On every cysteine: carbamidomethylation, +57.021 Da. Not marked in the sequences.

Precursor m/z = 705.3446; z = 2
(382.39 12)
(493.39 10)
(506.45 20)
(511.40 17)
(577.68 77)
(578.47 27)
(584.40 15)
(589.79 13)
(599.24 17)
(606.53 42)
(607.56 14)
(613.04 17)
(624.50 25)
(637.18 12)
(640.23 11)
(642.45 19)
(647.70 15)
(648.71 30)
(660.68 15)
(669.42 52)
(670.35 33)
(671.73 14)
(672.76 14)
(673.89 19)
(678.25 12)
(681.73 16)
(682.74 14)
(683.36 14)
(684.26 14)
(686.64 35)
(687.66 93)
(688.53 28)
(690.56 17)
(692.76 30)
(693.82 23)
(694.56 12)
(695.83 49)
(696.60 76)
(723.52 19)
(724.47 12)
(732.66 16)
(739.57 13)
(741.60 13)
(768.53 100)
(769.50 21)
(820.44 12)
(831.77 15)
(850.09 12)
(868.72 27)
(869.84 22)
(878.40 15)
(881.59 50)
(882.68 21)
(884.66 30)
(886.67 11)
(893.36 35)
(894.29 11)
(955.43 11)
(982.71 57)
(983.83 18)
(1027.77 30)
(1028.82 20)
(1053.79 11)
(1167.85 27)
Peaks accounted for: 506.45 -> y4, 511.40 -> b5-H2O, 584.40 -> y10(2+), 624.50 -> b6-H2O, 642.45 -> b6, 669.42 -> y5, 696.60 -> p-H2O(2+), 723.52 -> b7-H2O, 724.47 -> b7-H2O isotope, 741.60 -> b7, 768.53 -> y6, 769.50 -> y6 isotope, 881.59 -> y7, 882.68 -> y7 isotope, 886.67 -> b8-H2O, 982.71 -> y8, 983.83 -> y8 isotope, 1053.79 -> y9, 1167.85 -> y10
Match: EINATIVYEDDK
Confidence in the match: 0.99
PTMs: none
Calculated mass: 1408.6722 Da
Error: +1.7 ppm
Matched intensity: 37%
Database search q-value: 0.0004
Neutral mass: 1408.675 Da

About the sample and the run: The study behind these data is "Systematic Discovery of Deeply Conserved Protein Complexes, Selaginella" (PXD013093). This one is from Selaginella moellendorffii. Sample details: run type: fraction series; material: green tissue; extract: native protein extract, size exclusion chromatography; fraction: SEC fraction 30. Protease: trypsin. The data come from Orbitrap Fusion Lumos. Fragment tolerance: 0.5 m/z.